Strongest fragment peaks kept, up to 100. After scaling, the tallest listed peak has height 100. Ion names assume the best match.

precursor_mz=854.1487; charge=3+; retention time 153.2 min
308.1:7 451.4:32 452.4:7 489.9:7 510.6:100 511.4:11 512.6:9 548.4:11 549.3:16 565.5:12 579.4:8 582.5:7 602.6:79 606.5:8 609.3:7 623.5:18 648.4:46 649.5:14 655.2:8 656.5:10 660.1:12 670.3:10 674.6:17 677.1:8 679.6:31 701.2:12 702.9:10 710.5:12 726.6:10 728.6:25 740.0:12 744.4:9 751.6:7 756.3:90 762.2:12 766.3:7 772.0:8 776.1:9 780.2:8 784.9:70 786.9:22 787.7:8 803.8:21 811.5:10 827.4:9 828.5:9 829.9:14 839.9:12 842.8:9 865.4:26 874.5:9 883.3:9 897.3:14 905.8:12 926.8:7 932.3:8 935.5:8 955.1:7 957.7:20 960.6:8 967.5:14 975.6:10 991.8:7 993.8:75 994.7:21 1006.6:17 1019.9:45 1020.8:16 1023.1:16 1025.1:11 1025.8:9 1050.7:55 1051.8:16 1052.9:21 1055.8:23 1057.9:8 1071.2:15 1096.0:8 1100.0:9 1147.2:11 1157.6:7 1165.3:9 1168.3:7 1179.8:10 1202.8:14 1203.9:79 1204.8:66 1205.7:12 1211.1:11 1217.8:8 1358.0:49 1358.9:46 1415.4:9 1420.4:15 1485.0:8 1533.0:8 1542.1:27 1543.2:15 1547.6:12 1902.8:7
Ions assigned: y6++ = 510.6, y11++ = 756.3, y8 = 1203.9, y8++ = 602.6, b6 = 993.8, y12++ = 784.9, y8 13C = 1204.8, b7 = 1050.7, b10 = 1358.0, b10 13C = 1358.9, b3 = 648.4, y6 = 1019.9, y1 = 451.4, b10++ = 679.6, b12 = 1542.1, b6 13C = 994.7, b2 = 549.3, b7 13C = 1051.8, y6 13C = 1020.8, b12 13C = 1543.2, b3 13C = 649.5, y5-NH3 = 905.8, b6-H2O = 975.6, y3 = 726.6, b5-H2O = 828.5, y2 = 579.4, y1 13C = 452.4, b16++ = 991.8
Rank 1: [TMTpro]-EDVPTFGPPLPSPPVFQK[TMTpro]
Conf.: firm, 99%
Theoretical neutral mass: 2559.4234 Da | Share of listed intensity explained: 56% | Cleavages seen: 9 of 17 | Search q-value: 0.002 | Protein: Rap1 GTPase-activating protein 2 (RAP1GAP2, Q684P5) | Residues: 407-424 | Measured neutral mass: 2559.424 Da | Residues whose order the peaks leave open: E1-D2, P4-F6, P8-L10, P11-S12, P13-V15

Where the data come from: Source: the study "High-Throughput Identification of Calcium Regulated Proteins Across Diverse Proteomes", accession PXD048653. Source organism: Homo sapiens. Conditions of this sample: strain: HEK293T; material: cell lysate, soluble fraction after heating; treatment: thermal gradient 42-62 °C (PISA). Proteins were cut into peptides with trypsin. The peptide ions were fragmented by CID; the mass spectrometer was Orbitrap Eclipse. The fragment scans are low resolution (about ±0.5 m/z).